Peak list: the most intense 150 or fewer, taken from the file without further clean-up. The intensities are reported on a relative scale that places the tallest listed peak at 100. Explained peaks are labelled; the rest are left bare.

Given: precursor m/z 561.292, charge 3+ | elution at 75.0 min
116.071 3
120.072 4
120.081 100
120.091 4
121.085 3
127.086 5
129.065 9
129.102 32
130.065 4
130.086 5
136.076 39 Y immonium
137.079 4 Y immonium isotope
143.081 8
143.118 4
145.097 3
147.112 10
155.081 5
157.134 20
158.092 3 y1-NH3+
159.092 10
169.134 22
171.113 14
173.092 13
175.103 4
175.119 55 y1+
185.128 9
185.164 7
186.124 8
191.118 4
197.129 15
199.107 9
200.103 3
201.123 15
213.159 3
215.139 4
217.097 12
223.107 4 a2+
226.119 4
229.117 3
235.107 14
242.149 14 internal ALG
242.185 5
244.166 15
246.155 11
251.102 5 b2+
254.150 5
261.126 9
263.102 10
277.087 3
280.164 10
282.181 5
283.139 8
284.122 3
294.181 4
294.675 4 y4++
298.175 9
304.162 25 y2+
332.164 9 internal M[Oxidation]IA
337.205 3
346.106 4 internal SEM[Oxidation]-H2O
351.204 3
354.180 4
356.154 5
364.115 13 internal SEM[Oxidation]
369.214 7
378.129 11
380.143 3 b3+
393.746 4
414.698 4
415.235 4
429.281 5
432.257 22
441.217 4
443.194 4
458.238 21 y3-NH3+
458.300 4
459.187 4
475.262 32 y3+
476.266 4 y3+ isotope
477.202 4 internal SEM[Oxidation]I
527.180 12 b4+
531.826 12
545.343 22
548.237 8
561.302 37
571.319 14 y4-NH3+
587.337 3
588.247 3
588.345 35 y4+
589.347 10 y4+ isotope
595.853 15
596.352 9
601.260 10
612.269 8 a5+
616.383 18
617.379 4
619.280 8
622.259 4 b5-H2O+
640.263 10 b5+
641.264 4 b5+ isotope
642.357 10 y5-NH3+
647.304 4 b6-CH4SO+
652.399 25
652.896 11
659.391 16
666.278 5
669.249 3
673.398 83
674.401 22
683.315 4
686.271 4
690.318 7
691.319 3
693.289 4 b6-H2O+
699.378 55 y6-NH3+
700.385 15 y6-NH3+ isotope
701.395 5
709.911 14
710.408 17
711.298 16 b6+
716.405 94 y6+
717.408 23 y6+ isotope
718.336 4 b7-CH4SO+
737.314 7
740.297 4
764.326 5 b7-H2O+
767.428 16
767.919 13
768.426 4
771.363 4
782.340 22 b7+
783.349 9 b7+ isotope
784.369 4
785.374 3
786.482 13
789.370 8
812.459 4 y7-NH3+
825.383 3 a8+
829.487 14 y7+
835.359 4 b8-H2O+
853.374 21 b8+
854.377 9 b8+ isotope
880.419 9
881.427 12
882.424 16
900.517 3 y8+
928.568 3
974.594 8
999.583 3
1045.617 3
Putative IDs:
- YSEM[Oxidation]IAAALGALK[Carbamyl]ER - 90%
Modifications: oxidation on M4 and carbamylation on K13
Monoisotopic mass: 1680.8505 Da
Share of listed intensity explained: 38%
Bond coverage: 12 of 14
Observed mass: 1680.854 Da
Residues whose order the peaks leave open: Y1-S2, G10-A11

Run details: Source species: Dreissena polymorpha. The proteins had been digested by trypsin. What were the spectra measured on? Q Exactive.